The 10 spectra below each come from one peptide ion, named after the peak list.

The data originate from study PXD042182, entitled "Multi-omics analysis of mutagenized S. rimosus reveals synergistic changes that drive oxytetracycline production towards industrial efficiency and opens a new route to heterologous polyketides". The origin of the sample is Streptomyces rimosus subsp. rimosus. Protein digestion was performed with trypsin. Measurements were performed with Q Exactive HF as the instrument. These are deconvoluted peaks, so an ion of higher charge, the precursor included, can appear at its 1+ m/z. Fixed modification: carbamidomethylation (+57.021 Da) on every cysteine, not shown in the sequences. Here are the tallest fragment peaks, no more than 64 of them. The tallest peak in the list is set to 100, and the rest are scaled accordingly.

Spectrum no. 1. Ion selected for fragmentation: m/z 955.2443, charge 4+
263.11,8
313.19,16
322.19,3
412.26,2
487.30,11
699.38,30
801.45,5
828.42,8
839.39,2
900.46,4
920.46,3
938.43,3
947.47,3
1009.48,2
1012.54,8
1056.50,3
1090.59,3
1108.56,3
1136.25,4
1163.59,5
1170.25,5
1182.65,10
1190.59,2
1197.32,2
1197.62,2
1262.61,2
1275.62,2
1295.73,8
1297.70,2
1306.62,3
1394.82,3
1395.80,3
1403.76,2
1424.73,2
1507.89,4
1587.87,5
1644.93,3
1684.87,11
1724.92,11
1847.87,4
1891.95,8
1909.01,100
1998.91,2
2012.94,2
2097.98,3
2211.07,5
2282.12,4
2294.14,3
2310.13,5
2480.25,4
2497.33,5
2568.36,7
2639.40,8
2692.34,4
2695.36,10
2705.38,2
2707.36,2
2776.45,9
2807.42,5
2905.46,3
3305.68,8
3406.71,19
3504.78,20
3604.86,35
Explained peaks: 487.30 is y5 | 699.38 is y7 +PD | 828.42 is y8 +E | 1012.54 is y10 +LA | 1182.65 is y12 +GL | 1295.73 is y13 +L | 1394.82 is y14 +V | 1507.89 is y15 +L | 1644.93 is y16 +H | 2497.33 is y24 | 2568.36 is y25 +A | 2639.40 is y26 +A | 2776.45 is y27 +H | 3305.68 is y32 | 3406.71 is y33 +T | 1136.25 is y33^3 | 3604.86 is y35 +VV | 313.19 is b3 +NVV | 412.26 is b4 +V | 1395.80 is y14 isotope
Proposed peptide: NVVVTSQNEAHAASNDQIGTHHLVLGLLAEPDGLAAR (90%)
Modified residues: none

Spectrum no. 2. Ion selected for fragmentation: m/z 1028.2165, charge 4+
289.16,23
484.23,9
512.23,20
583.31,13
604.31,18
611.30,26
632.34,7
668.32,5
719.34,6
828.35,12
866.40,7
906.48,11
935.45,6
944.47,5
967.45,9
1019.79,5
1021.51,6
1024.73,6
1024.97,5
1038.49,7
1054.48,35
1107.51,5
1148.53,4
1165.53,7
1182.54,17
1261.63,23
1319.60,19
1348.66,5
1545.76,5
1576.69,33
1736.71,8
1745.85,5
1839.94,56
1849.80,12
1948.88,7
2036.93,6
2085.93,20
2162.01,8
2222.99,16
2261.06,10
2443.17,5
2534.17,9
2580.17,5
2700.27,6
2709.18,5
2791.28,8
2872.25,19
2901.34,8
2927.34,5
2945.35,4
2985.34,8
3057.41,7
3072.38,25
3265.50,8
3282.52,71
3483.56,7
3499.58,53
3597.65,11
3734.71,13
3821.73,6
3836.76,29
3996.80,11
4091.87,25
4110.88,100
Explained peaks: 289.16 is y3 +GGR | 604.31 is y6 +LSD | 719.34 is y7 +D | 866.40 is y8 +F | 967.45 is y9 +T | 484.23 is y9^2 | 1054.48 is y10 +S | 1182.54 is y11 +Q | 1319.60 is y12 +H | 1576.69 is y14 +PC | 1736.71 is y15 +C | 1849.80 is y16 +L | 1948.88 is y17 +V | 2085.93 is y18 +H | 2222.99 is y19 +H | 2580.17 is y22 +QQT | 2709.18 is y23 +E | 2872.25 is y24 +Y | 2985.34 is y25 +L | 3072.38 is y26 +S | 3282.52 is y28 +PI | 3499.58 is y30 +GC | 3836.76 is y33 +THV | 3996.80 is y34 +C | 512.23 is b4 | 611.30 is b5 +V | 668.32 is b6 +G | 828.35 is b7 +C | 1038.49 is b9 +PI | 2162.01 is b18 | 2261.06 is b19 +V | 2534.17 is b21 +LC | 2791.28 is b23 +PC | 3821.73 is b32 | 1165.53 is y11-NH3 | 3265.50 is y28-NH3 | 1107.51 is b10-H2O | 935.45 is b16-H2O^2 | 583.31 is a5
Proposed peptide: ICTHVGCPISLYEQQTHHVLCPCHQSTFDLSDGGR (99%)
Modified residues: only the fixed ones

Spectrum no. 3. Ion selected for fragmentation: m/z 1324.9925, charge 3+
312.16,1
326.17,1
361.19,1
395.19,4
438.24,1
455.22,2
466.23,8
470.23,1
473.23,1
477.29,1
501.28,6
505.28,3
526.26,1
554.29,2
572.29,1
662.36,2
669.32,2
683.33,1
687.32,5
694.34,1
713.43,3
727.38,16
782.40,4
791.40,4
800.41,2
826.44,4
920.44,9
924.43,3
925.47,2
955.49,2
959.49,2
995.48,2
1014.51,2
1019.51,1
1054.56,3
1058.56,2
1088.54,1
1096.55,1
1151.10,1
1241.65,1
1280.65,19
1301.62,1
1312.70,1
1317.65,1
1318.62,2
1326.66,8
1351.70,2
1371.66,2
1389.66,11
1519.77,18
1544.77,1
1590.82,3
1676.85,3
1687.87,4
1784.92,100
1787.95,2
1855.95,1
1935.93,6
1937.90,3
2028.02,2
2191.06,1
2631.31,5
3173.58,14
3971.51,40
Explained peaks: 501.28 is y5 | 727.38 is y7 +PE | 826.44 is y8 +V | 955.49 is y9 +E | 1054.56 is y10 +V | 1280.65 is y12 +PE | 1351.70 is y13 +A | 1519.77 is y15 +PA | 1687.87 is y17 +PA | 1784.92 is y18 +P | 1855.95 is y19 +A | 3173.58 is y32 | 473.23 is b4 | 572.29 is b5 +V | 687.32 is b6 +D | 800.41 is b7 +L | 1590.82 is b15 | 326.17 is b3-H2O | 455.22 is b4-H2O | 554.29 is b5-H2O | 669.32 is b6-H2O | 782.40 is b7-H2O | 395.19 is internal-PPAE | 466.23 is internal-PPAEA | 470.23 is internal-PATEA | 505.28 is internal-PPAPAA
Proposed peptide: TIEEVDLPPAEAPVEEPATEAPPAPAAPEVEVPEPTAGR (90%)
Modified residues: none

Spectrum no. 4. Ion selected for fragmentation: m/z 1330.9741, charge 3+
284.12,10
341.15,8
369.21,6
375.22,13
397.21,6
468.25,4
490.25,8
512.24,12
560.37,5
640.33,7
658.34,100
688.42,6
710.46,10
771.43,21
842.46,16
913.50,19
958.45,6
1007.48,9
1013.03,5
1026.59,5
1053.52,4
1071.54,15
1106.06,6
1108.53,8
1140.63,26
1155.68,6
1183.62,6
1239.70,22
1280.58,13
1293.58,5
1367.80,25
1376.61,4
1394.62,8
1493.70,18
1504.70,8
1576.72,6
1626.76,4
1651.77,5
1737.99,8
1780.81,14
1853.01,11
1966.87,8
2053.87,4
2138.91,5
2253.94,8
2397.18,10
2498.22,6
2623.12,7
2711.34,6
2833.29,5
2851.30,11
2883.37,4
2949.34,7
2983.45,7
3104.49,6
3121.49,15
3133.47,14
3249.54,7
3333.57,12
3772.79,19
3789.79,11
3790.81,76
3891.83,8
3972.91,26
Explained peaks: 375.22 is y3 +IDK | 490.25 is y4 +D | 658.34 is y6 +PA | 771.43 is y7 +L | 842.46 is y8 +A | 913.50 is y9 +A | 1026.59 is y10 +L | 1140.63 is y11 +N | 1239.70 is y12 +V | 1367.80 is y13 +K | 1737.99 is y16 +EQI | 1853.01 is y17 +D | 1013.03 is y19^2 +GD | 1106.06 is y21^2 +GE | 2397.18 is y23 +GE | 2498.22 is y24 +T | 2711.34 is y26 +NV | 2883.37 is y28 +GD | 3121.49 is y30 +HT | 3790.81 is y36 | 3891.83 is y37 +T | 1007.48 is b9 | 1108.53 is b10 +T | 1280.58 is b12 +GD | 1394.62 is b13 +N | 1493.70 is b14 +V | 1651.77 is b16 +TG | 1780.81 is b17 +E | 1966.87 is b19 +GE | 2138.91 is b21 +GD | 2253.94 is b22 +D | 1376.61 is b26^2 | 2851.30 is b27 +V | 3333.57 is b32 | 640.33 is y6-H2O | 3104.49 is y30-NH3 | 3772.79 is y36-H2O | 1576.72 is b15-H2O | 2833.29 is b27-H2O | 284.12 is internal-PAD | 341.15 is internal-PDQ | 397.21 is internal-LPAD | 512.24 is internal-PADID
Proposed peptide: VTPDQSIEHTGDNVTGEGEGDDEQIKVNLAALPADIDK (99%)
Modified residues: none

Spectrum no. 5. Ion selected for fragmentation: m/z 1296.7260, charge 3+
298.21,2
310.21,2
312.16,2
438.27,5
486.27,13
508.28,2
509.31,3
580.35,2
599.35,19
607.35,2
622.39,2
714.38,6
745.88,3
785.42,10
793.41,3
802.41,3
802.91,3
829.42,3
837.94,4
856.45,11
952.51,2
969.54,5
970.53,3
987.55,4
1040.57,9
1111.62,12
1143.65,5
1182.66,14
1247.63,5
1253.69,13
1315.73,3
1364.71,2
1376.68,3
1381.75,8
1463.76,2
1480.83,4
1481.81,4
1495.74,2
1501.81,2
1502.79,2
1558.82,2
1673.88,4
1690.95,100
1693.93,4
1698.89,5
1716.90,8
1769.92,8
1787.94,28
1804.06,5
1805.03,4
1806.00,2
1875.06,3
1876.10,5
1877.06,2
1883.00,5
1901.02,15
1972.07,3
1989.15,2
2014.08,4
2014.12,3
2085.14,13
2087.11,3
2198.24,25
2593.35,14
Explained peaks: 486.27 is y4 | 599.35 is y5 +L | 714.38 is y6 +D | 785.42 is y7 +A | 856.45 is y8 +A | 969.54 is y9 +L | 1040.57 is y10 +A | 1111.62 is y11 +A | 1182.66 is y12 +A | 1253.69 is y13 +A | 1381.75 is y14 +Q | 1480.83 is y15 +V | 1690.95 is y17 +PL | 1804.06 is y18 +L | 1875.06 is y19 +A | 298.21 is b3 +IAL | 509.31 is b5 +NP | 622.39 is b6 +L | 987.55 is b9 +LDH | 1143.65 is b11 +GV | 1315.73 is b13 +TA | 1501.81 is b15 +GE | 1558.82 is b16 +G | 1716.90 is b18 +TG | 1787.94 is b19 +A | 1901.02 is b20 +L | 2014.08 is b21 +L | 2085.14 is b22 +A | 2198.24 is b23 +L | 952.51 is y9-NH3 | 1364.71 is y14-NH3 | 970.53 is b9-NH3 | 1698.89 is b18-H2O | 1769.92 is b19-H2O | 1883.00 is b20-H2O | 310.21 is internal-PLV | 438.27 is internal-LNPL | 580.35 is internal-PLVQAA | 1481.81 is y15 isotope | 1502.79 is b15 isotope
Proposed peptide: IALNPLLDHGVTAGEGTGALLALPLVQAAAALAADLPVRD (99%)
Modified residues: none

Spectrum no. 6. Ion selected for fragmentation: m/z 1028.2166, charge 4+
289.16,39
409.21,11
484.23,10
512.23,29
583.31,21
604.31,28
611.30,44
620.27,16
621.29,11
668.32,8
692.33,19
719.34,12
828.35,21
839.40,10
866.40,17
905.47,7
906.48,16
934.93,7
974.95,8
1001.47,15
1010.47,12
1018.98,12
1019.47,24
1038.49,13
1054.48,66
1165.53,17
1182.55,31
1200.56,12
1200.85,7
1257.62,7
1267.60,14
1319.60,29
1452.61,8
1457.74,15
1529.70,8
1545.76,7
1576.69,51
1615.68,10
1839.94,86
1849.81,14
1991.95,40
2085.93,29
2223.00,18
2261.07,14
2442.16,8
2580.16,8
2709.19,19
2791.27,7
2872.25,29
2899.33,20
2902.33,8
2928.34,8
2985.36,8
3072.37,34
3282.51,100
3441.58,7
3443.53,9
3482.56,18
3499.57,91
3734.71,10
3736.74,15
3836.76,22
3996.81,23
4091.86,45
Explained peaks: 289.16 is y3 +GGR | 604.31 is y6 +LSD | 719.34 is y7 +D | 866.40 is y8 +F | 484.23 is y9^2 +T | 1054.48 is y10 +S | 1182.55 is y11 +Q | 1319.60 is y12 +H | 1576.69 is y14 +PC | 1849.81 is y16 +LC | 974.95 is y17^2 +V | 2085.93 is y18 +H | 2223.00 is y19 +H | 2580.16 is y22 +QQT | 2709.19 is y23 +E | 2872.25 is y24 +Y | 2985.36 is y25 +L | 3072.37 is y26 +S | 3282.51 is y28 +PI | 3499.57 is y30 +GC | 3836.76 is y33 +THV | 3996.81 is y34 +C | 512.23 is b4 | 611.30 is b5 +V | 668.32 is b6 +G | 828.35 is b7 +C | 1038.49 is b9 +PI | 2261.07 is b19 | 1267.60 is b21^2 +LC | 2791.27 is b23 +PC | 2928.34 is b24 +H | 1019.47 is b25^3 +Q | 1165.53 is y11-NH3 | 3482.56 is y30-NH3 | 692.33 is b12-H2O^2 | 583.31 is a5
Proposed peptide: ICTHVGCPISLYEQQTHHVLCPCHQSTFDLSDGGR (99%)
Modified residues: only the fixed ones

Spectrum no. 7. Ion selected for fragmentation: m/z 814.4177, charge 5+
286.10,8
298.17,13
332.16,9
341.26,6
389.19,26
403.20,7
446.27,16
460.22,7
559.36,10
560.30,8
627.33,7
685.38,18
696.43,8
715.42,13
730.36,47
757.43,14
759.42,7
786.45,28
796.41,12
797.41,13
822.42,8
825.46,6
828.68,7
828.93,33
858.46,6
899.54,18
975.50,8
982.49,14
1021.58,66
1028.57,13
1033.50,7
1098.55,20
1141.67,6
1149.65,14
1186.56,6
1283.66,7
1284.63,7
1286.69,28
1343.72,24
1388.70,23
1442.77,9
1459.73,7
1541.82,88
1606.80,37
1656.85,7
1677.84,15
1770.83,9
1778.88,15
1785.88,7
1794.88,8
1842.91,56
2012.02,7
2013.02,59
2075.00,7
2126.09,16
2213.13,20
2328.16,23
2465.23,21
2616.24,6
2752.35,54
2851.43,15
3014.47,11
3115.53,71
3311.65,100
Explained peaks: 446.27 is y4 | 559.36 is y5 +L | 696.43 is y6 +H | 825.46 is y7 +E | 1021.58 is y9 +PV | 1149.65 is y10 +Q | 1286.69 is y11 +H | 1541.82 is y14 +GPT | 1656.85 is y15 +D | 828.93 is y15^2 | 1785.88 is y16 +E | 1842.91 is y17 +G | 2013.02 is y19 +GL | 2126.09 is y20 +I | 2213.13 is y21 +S | 2328.16 is y22 +D | 2465.23 is y23 +H | 822.42 is y23^3 | 1283.66 is y24^2 +T | 2752.35 is y25 +W | 2851.43 is y26 +V | 3014.47 is y27 +Y | 3115.53 is y28 +T | 3311.65 is y30 +PV | 757.43 is b7 | 685.38 is y12-H2O^2 | 1098.55 is y21-NH3^2 | 627.33 is b6-NH3 | 1677.84 is b31-H2O^2 | 298.17 is internal-PVT | 332.16 is internal-ALM(ox) | 389.19 is internal-LM(ox)Q | 403.20 is internal-AALM(ox) | 460.22 is internal-ALM(ox)Q | 560.30 is internal-PVTYV
Proposed peptide: LAALM(ox)QLPVTYVWTHDSIGLGEDGPTHQPVEHLSALR (99%)
Modified residues: oxidation on M5

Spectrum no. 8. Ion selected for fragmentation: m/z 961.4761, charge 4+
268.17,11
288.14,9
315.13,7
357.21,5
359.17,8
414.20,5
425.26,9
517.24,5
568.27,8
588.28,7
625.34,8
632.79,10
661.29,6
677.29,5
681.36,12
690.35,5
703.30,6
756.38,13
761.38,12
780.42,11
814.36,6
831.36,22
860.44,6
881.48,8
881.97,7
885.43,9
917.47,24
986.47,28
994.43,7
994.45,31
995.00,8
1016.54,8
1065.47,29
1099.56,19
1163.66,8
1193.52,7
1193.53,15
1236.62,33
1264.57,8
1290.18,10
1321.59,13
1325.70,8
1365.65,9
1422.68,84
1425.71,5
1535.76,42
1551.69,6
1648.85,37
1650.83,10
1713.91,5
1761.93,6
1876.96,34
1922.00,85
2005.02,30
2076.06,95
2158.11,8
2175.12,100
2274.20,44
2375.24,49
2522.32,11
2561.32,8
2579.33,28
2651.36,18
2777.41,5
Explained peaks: 425.26 is y3 +HIR | 625.34 is y5 +AE | 756.38 is y6 +M | 885.43 is y7 +E | 986.47 is y8 +T | 1099.56 is y9 +L | 1236.62 is y10 +H | 1365.65 is y11 +E | 1422.68 is y12 +G | 1535.76 is y13 +L | 1648.85 is y14 +L | 1761.93 is y15 +I | 1876.96 is y16 +D | 2005.02 is y17 +Q | 2076.06 is y18 +A | 2175.12 is y19 +V | 2274.20 is y20 +V | 2375.24 is y21 +T | 2522.32 is y22 +F | 2579.33 is y23 +G | 860.44 is y23^3 | 357.21 is b4 | 517.24 is b5 +C | 588.28 is b6 +A | 703.30 is b7 +D | 831.36 is b8 +Q | 994.43 is b9 +Y | 1065.47 is b10 +A | 1193.52 is b11 +Q | 1264.57 is b12 +A | 1321.59 is b13 +G | 2158.11 is y19-NH3 | 2561.32 is y23-H2O | 268.17 is b3-H2O | 1551.69 is b15-H2O | 315.13 is internal-ADQ | 414.20 is internal-VAQD
Proposed peptide: LTAACADQYAQAGFTVVAQDILLGEHLTEMAEHIR (99%)
Modified residues: only the fixed ones

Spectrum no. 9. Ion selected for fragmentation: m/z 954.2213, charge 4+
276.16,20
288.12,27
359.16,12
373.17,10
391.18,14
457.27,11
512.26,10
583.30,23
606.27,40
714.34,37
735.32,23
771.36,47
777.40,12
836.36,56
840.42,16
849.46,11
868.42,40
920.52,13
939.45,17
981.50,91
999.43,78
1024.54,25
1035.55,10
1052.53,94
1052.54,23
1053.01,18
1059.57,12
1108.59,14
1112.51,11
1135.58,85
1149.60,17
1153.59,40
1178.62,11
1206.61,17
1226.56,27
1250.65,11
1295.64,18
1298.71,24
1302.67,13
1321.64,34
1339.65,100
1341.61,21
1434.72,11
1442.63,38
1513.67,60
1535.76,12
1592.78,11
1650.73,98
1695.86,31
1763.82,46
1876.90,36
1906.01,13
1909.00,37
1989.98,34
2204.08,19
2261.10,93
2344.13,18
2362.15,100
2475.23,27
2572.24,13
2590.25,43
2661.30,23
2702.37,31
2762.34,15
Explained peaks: 276.16 is y2 +EK | 391.18 is y3 +D | 606.27 is y5 +SQ | 735.32 is y6 +E | 836.36 is y7 +T | 999.43 is y8 +Y | 1112.51 is y9 +I | 1226.56 is y10 +N | 1442.63 is y12 +TD | 1513.67 is y13 +A | 1650.73 is y14 +H | 1763.82 is y15 +L | 1876.90 is y16 +L | 1989.98 is y17 +I | 1053.01 is y18^2 +D | 2204.08 is y19 +V | 2261.10 is y20 +G | 2362.15 is y21 +T | 2475.23 is y22 +L | 2590.25 is y23 +D | 1295.64 is y23^2 | 2661.30 is y24 +A | 2762.34 is y25 +T | 583.30 is b6 | 714.34 is b7 +M | 771.36 is b8 +G | 868.42 is b9 +P | 981.50 is b10 +L | 1052.53 is b11 +A | 1153.59 is b12 +T | 1339.65 is b14 +AD | 777.40 is b16^2 +LT | 2702.37 is b27 | 373.17 is y3-H2O | 359.16 is y6-H2O^2 | 2344.13 is y21-H2O | 2572.24 is y23-H2O | 1135.58 is b12-H2O | 1206.61 is b13-H2O | 1321.64 is b14-H2O | 1434.72 is b15-H2O | 1592.78 is b17-H2O | 840.42 is a9 | 1024.54 is a11 | 288.12 is internal-TAD
Proposed peptide: LGFGHAMGPLATADLTGVDILLHATDNIYTESQDEK (99%)
Modified residues: none

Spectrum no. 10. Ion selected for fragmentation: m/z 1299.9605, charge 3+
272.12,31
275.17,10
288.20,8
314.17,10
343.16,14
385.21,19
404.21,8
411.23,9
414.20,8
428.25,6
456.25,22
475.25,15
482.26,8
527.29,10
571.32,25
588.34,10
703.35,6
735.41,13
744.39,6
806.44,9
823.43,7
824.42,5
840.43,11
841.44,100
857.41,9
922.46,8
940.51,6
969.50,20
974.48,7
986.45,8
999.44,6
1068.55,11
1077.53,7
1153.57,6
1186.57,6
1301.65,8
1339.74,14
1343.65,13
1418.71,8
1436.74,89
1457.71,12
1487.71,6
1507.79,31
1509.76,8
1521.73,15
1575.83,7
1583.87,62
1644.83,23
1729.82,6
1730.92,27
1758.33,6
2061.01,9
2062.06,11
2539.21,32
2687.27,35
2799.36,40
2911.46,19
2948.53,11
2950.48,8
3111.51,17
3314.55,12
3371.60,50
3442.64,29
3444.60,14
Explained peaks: 275.17 is y3 +AGK | 404.21 is y4 +E | 475.25 is y5 +A | 588.34 is y6 +L | 735.41 is y7 +F | 806.44 is y8 +A | 969.50 is y9 +Y | 1436.74 is y14 | 1507.79 is y15 +A | 1644.83 is y16 +H | 2061.01 is y20 | 2539.21 is y24 | 1343.65 is y25^2 +F | 2799.36 is y26 +L | 3314.55 is y31 | 3371.60 is y32 +G | 3442.64 is y33 +A | 385.21 is b4 | 456.25 is b5 +A | 527.29 is b6 +A | 857.41 is b10 | 986.45 is b11 +E | 1418.71 is y14-H2O | 428.25 is a5 | 272.12 is internal-AEA | 314.17 is internal-LAE | 343.16 is internal-AEAA
Proposed peptide: ALAEAAGSDAELLFSFEDSETVHAPAEAVYAFLAEAGK (98%)
Modified residues: none